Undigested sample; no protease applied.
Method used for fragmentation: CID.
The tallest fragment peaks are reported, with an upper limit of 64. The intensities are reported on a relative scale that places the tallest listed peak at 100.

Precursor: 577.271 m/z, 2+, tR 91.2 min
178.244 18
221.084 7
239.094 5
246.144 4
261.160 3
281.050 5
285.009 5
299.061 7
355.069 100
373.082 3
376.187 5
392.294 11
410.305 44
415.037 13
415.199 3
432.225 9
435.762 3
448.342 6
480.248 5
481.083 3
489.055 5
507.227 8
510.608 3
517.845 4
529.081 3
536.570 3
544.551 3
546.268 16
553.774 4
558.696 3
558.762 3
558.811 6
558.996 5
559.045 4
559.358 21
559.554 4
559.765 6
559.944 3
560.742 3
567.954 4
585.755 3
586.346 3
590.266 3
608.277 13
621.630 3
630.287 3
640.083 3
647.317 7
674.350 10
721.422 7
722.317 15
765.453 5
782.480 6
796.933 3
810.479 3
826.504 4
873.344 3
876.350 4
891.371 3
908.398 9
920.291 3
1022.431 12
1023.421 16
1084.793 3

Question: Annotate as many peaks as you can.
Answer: 246.144: y(2) | 432.225: y(3) | 546.268: y(4) | 647.317: y(5) | 261.160: b(2) | 376.187: b(3) | 507.227: b(4) | 608.277: b(5) | 722.317: b(6) | 908.398: b(7) | 1022.431: b(8) | 415.199: y(3)-NH3 | 630.287: y(5)-NH3 | 876.350: y(7)-NH3 | 590.266: b(5)-H2O | 891.371: b(7)-NH3

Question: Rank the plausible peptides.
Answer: FLDMTNWNL
Confidence: 0.99

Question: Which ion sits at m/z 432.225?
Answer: The m/z 432.225 peak is y(3), meaning the last 3 residues (WNL), charge 1+.

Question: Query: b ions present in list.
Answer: b2, b3, b4, b5, b6, b7 and b8.

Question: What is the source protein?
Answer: Protein ILRUN (ILRUN, Q9H6K1), residues 47 to 55.

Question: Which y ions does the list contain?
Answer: y2, y3, y4 and y5.